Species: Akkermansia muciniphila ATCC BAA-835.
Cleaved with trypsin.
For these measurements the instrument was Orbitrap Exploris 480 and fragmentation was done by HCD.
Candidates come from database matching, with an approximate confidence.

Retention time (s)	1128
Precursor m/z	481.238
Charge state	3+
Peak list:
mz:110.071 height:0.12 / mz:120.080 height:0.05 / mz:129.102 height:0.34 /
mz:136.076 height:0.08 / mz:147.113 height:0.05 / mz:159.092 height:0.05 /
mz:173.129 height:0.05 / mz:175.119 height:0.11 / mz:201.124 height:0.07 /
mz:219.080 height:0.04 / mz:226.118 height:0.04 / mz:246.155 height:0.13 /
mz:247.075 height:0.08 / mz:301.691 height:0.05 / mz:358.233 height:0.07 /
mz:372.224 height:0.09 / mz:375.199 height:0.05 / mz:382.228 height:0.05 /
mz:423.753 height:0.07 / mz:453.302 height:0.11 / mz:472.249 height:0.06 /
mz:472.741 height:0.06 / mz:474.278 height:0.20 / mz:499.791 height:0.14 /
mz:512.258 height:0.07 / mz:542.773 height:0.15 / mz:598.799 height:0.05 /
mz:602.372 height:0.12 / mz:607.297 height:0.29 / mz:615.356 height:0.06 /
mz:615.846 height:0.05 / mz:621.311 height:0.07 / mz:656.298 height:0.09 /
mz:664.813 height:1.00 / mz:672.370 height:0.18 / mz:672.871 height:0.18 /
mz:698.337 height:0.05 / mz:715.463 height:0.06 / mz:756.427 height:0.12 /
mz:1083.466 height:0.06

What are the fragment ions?
175.119 y(1) | 246.155 y(2) | 375.199 y(3) | 512.258 y(4) | 698.337 y(5) | 542.773 y(8)^2 | 607.297 y(9)^2 | 664.813 y(10)^2 | 656.298 y(10)-NH3^2 | 201.124 a(2) | 110.071 H immonium | 159.092 W immonium

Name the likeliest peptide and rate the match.
IDEMRVWHEAR [0.99]

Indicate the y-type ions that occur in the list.
y1, y2, y3, y4, y5, y8, y9 and y10.

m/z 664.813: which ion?
Ion y(10)^2 is the peak at m/z 664.813: the last 10 residues (DEMRVWHEAR), charge 2+.

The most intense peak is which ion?
m/z 664.813, ion y(10)^2, the last 10 residues (DEMRVWHEAR), charge 2+.